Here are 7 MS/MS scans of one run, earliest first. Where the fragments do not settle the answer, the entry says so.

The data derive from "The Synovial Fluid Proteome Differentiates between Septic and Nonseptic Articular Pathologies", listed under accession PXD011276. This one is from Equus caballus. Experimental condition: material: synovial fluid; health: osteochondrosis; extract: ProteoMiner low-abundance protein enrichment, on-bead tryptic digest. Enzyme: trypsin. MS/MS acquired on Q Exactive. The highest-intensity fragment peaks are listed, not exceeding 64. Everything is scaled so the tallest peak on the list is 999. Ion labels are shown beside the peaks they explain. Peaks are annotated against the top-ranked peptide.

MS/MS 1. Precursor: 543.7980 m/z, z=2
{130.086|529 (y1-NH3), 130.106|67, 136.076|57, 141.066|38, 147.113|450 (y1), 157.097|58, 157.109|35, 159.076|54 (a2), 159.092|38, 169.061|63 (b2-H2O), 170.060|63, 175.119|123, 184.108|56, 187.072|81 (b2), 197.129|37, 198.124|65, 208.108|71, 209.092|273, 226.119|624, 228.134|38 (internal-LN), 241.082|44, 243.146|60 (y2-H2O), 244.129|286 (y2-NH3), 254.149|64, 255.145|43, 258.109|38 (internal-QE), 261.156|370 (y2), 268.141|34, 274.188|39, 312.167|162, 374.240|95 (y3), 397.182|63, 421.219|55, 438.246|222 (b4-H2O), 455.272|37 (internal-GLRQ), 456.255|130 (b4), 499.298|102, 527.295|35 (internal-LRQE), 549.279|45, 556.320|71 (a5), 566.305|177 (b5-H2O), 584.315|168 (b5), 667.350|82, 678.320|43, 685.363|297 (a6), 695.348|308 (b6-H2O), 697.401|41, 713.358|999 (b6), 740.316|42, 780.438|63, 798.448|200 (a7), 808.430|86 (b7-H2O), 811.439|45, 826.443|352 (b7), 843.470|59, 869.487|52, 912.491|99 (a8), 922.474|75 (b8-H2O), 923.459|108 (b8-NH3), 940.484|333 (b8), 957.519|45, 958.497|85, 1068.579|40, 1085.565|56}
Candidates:
- EGLRQELNK - almost certain, 99%
Precursor neutral mass: 1085.581 Da; Residues whose order the peaks leave open: E1-G2, L3-R4

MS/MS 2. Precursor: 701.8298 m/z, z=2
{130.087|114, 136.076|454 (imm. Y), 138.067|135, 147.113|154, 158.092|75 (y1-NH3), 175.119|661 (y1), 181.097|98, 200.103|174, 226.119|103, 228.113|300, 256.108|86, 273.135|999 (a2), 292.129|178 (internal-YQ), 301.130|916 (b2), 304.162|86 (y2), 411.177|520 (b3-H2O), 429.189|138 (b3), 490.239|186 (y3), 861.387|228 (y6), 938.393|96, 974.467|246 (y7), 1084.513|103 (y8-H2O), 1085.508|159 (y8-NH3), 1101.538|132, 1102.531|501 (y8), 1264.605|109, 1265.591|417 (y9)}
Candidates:
- HYQINQQ[+0.9840]WER - less likely, 35%
- HYQIN[+0.9840]QQWER - less likely, 30%
- HYQINQ[+0.9840]QWER - less likely, 30%
The peaks do not settle the modification site.
Precursor neutral mass: 1401.645 Da

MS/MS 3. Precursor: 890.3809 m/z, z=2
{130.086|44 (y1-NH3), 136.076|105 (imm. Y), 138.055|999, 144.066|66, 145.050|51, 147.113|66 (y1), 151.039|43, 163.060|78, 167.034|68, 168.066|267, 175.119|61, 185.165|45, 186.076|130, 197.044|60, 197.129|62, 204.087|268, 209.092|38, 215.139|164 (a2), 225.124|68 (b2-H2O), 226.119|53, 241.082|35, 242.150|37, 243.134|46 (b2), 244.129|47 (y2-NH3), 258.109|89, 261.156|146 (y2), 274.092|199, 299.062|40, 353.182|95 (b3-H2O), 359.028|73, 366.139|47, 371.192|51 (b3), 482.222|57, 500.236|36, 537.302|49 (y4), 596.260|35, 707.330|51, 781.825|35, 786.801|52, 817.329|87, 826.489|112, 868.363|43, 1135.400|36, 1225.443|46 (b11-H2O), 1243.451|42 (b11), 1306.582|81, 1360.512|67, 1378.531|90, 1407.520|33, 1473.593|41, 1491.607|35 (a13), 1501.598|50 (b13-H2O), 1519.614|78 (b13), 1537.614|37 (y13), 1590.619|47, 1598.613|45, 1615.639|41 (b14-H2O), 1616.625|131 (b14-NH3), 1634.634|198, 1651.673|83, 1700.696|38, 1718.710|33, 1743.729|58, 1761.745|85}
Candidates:
- ELQEMSTQGSNYINK plus a calcium ion in place of two protons (+37.947 Da), site not determined - about even, 40%
- something else - about even, 60%
Precursor neutral mass: 1778.747 Da

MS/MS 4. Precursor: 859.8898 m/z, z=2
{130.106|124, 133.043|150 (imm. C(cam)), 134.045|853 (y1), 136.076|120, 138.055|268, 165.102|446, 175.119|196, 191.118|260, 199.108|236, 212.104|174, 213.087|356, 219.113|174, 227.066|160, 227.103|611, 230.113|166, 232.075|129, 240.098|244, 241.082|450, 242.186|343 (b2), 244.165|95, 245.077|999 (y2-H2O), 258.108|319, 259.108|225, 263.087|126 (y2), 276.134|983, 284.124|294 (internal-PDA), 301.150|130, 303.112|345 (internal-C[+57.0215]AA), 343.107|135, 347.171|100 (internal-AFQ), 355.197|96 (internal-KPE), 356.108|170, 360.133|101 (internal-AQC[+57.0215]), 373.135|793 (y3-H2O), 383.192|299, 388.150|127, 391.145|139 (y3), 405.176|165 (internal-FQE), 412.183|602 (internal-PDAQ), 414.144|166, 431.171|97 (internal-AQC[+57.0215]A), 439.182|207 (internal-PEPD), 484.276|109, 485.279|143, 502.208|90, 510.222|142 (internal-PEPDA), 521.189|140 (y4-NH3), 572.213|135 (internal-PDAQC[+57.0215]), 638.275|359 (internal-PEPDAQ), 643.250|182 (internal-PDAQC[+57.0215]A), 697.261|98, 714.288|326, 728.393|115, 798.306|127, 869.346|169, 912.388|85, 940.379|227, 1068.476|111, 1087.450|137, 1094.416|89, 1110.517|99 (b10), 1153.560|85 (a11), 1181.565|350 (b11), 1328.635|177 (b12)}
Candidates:
- LKPEPDAQC[+57.0215]AAFQED - highly likely, 85%
- something else - less likely, 15%
Precursor neutral mass: 1717.765 Da; Residues whose order the peaks leave open: L1-K2, P3-A10

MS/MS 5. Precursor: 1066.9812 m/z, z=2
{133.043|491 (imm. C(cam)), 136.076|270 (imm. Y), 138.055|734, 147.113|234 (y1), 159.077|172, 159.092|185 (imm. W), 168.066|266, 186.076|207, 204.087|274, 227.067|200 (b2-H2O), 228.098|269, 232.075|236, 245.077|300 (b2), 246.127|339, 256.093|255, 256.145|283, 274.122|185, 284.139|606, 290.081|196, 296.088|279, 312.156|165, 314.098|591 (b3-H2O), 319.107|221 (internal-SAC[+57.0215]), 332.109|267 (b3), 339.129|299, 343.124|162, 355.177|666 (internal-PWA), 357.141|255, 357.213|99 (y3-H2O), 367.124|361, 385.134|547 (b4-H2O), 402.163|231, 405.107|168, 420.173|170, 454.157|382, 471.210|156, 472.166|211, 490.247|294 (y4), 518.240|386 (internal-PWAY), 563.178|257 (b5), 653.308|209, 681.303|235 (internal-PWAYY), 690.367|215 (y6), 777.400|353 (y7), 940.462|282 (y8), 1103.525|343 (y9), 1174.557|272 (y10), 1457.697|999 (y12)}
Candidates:
- EDSAC[+57.0215]IPWAYYSTVDQ[+0.9840]VK - highly likely, 95%
Precursor neutral mass: 2131.948 Da; Residues whose order the peaks leave open: E1-D2, A4-C5, P7-W8, T13-V14, D15-V17

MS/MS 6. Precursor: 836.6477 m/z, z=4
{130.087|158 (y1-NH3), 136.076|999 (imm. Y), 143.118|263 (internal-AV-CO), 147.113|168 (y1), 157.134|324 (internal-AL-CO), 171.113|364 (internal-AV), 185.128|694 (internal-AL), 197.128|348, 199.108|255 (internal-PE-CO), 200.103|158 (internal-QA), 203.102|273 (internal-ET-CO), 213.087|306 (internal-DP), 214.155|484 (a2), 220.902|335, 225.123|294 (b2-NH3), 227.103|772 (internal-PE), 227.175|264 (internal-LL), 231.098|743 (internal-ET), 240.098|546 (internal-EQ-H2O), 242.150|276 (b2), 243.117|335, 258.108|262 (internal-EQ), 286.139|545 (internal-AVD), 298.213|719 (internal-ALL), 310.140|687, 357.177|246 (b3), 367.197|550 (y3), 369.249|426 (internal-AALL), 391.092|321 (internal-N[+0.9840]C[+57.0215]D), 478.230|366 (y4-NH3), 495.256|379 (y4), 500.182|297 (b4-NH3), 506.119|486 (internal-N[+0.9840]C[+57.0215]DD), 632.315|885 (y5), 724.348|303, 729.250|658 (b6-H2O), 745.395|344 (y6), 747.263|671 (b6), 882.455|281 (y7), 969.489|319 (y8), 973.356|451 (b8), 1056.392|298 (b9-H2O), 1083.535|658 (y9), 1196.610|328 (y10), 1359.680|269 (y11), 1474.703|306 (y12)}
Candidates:
- QLN[+0.9840]C[+57.0215]DDPETEQAALLAVDYINSHIHQGYK - highly likely, 90%
- QLNC[+57.0215]DDPETEQAALLAVDYINSHIHQGYK isolated at M+1 - less likely, 5%
The extra dalton could be deamidation or an isotope peak.
Precursor neutral mass: 3342.562 Da; Residues whose order the peaks leave open: Q1-L2, C4-D6, P7-E8, T9-V17, G27-Y28

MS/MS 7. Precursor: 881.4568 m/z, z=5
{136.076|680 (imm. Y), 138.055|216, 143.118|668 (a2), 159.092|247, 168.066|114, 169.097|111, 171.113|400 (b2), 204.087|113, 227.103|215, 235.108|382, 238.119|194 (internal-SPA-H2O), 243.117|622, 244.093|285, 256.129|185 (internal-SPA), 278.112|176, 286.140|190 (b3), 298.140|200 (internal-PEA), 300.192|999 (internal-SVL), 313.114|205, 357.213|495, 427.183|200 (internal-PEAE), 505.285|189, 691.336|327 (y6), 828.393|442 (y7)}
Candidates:
- AVDQSVLLMKPEAELSPASVYNLLPAKDFADFIHSSNQQK isolated at M+2 - about even, 55%
- something else - about even, 45%
Precursor neutral mass: 4402.248 Da (M+2 peak)